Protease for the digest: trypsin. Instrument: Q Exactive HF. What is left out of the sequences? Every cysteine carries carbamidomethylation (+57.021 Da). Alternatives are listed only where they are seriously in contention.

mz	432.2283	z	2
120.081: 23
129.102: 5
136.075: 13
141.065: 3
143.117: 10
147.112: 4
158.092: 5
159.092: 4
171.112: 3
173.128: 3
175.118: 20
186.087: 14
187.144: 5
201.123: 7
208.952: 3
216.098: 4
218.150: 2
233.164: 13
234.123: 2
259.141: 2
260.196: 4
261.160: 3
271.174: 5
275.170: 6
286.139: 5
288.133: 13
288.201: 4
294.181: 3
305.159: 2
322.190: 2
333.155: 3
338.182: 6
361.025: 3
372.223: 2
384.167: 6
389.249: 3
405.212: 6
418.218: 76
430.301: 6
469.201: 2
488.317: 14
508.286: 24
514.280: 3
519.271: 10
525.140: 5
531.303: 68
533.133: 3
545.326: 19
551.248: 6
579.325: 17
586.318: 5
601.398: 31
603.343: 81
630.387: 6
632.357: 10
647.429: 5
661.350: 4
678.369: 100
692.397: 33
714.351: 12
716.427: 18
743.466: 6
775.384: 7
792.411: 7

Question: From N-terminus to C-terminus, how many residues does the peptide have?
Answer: Its length is 7 residues.

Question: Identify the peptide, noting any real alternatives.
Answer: ANFLWGR
How sure: 99%

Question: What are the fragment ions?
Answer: 678.369 y(5); 418.218 y(3); 531.303 y(4); 120.081 Imm-F; 175.118 y(1); 186.087 b(2); 233.164 int FL-CO; 775.384 y(6)-NH3; 792.411 y(6); 158.092 a(2); 159.092 Imm-W; 514.280 y(4)-NH3; 333.155 b(3); 261.160 int FL; 305.159 a(3)

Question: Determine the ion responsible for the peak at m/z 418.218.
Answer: The ion at m/z 418.218 is y(3), corresponding to the last 3 residues (WGR), charge 1+.

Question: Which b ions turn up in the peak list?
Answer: b2 and b3.

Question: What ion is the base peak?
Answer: The ion observed at m/z 678.369 is y(5). It represents the last 5 residues (FLWGR), charge 1+.